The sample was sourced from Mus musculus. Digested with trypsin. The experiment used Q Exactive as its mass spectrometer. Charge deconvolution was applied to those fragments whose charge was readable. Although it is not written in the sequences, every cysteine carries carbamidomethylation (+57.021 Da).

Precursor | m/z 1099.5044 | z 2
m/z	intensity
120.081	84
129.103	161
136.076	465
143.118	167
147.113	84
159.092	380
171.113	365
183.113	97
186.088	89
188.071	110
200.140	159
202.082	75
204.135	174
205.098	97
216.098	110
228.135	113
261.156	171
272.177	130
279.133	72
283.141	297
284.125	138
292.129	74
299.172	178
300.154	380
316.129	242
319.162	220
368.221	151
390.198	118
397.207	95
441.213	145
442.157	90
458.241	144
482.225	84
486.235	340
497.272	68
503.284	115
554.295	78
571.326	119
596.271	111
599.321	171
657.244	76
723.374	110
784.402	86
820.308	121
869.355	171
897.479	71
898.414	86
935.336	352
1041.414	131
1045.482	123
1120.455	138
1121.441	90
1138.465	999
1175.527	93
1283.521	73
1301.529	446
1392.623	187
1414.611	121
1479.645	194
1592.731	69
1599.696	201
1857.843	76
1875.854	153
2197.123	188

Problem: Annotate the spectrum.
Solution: 129.103 = y1-H2O, 136.076 = immonium Y, 143.118 = a2, 147.113 = y1, 159.092 = immonium W, 171.113 = b2, 186.088 = internal GQ, 204.135 = y2, 216.098 = internal TN, 299.172 = internal IGQ, 300.154 = b3, 316.129 = internal EW, 319.162 = y3, 442.157 = internal PGDGD, 458.241 = a4, 482.225 = y4, 486.235 = b4, 571.326 = a5, 596.271 = y5, 599.321 = b5, 784.402 = b7, 897.479 = b8, 1041.414 = y10, 1120.455 = y11-H2O, 1121.441 = y11-NH3, 1138.465 = y11, 1283.521 = y12-H2O, 1301.529 = y12, 1414.611 = y13, 1599.696 = y15

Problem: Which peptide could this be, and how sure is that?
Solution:
  GLEWIGQIYPGDGDTNYN(deam)GK (99%)

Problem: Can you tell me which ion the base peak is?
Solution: The ion y11 gives the peak at m/z 1138.465; it corresponds to the last 11 residues (PGDGDTNYNGK), charge 1+.

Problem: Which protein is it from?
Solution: Immunoglobulin heavy variable 1-80 (Ighv1-80, A0A075B5Y3), residues 63 to 82; it is shared, with other genes numbering 7.